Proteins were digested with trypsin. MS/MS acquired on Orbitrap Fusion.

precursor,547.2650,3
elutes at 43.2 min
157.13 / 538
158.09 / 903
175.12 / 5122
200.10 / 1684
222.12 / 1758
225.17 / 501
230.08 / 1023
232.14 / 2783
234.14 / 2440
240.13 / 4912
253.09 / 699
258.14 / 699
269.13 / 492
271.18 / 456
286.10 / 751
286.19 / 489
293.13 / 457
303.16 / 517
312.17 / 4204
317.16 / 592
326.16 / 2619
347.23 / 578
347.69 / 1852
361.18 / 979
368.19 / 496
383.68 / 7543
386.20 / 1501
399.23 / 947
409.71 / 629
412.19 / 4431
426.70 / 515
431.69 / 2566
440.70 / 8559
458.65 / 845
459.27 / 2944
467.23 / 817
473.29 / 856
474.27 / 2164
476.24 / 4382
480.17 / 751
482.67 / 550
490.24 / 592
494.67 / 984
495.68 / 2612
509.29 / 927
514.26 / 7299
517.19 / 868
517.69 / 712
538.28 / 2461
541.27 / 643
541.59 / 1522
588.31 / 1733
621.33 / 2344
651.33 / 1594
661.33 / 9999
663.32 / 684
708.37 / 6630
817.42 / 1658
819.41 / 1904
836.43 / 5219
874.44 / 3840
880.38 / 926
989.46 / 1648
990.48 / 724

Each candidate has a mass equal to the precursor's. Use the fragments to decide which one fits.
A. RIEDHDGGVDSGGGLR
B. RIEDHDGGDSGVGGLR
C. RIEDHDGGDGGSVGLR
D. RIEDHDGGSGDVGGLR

The peptide is RIEDHDGGVDSGGGLR (A). Matched fragment ions of the b and y series: 15 for A, 12 for B, 12 for C and 12 for D.

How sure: 99%
Matched peaks: 175.12 -> y(1), 459.27 -> y(5), 661.33 -> y(7), 817.42 -> y(9), 874.44 -> y(10), 989.46 -> y(11), 399.23 -> b(3), 514.26 -> b(4), 651.33 -> b(5), 326.16 -> b(5) 2+, 383.68 -> b(6) 2+, 412.19 -> b(7) 2+, 880.38 -> b(8), 440.70 -> b(8) 2+, 490.24 -> b(9) 2+, 158.09 -> y(1)-NH3, 271.18 -> y(2)-NH3, 317.16 -> b(5)-H2O 2+, 431.69 -> b(8)-H2O 2+, 541.27 -> prec-H2O 3+, 541.59 -> prec-NH3 3+, 230.08 -> int DGG, 253.09 -> int DH